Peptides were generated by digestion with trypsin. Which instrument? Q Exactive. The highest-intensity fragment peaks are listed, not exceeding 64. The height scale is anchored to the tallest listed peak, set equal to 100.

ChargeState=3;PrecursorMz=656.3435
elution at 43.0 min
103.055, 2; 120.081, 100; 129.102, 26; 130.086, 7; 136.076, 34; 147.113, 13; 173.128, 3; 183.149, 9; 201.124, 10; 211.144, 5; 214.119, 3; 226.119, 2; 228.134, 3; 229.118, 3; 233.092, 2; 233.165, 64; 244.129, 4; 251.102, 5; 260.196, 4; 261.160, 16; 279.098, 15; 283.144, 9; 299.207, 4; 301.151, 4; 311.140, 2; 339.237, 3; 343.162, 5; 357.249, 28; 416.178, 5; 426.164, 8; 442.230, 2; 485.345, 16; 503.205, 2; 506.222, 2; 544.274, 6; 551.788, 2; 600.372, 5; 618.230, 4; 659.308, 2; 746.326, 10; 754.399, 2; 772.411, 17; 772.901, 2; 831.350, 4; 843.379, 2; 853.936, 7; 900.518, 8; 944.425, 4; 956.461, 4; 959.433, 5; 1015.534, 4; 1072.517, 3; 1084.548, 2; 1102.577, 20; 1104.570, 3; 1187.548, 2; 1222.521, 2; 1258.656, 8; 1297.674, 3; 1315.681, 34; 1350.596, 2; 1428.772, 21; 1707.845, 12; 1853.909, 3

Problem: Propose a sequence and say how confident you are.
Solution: LFYDLGGVSDKGDDKPIK - 0.99

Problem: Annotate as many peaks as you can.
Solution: 120.081 [imm. F] | 233.165 [a2] | 136.076 [imm. Y] | 1315.681 [y13] | 357.249 [y3] | 129.102 [y1-18] | 1428.772 [y14] | 1102.577 [y10] | 772.411 [y7] | 261.160 [b2] | 485.345 [y4] | 279.098 [internal YD] | 147.113 [y1] | 1707.845 [b16] | 201.124 [internal DL-28] | 183.149 [internal PI-28] | 283.144 [internal FY-28] | 1258.656 [y12] | 900.518 [y8] | 426.164 [internal FYD] | 130.086 [y1-17] | 853.936 [y16^2] | 416.178 [internal DKGD] | 600.372 [y5] | 343.162 [internal DLGG] | 251.102 [internal YD-28] | 211.144 [internal PI] | 244.129 [internal DK] | 260.196 [y2] | 1015.534 [y9] | 301.151 [internal DKG] | 228.134 [internal LGG] | 339.237 [y3-18] | 1853.909 [y17] | 229.118 [internal DL] | 1297.674 [y13-18] | 214.119 [internal GGV] | 311.140 [internal FY] | 754.399 [y7-18] | 1084.548 [y10-18] | 551.788 [y10^2]

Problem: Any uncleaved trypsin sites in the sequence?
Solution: The enzyme failed to cut after K11, giving a count of 1.

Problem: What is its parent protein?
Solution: (Fe-S)-binding protein (TPE_1245, S5ZU81, Treponema pedis), residues 589 to 606.

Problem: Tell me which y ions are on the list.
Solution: y1, y2, y3, y4, y5, y7, y8, y9, y10, y12, y13, y14, y16 and y17.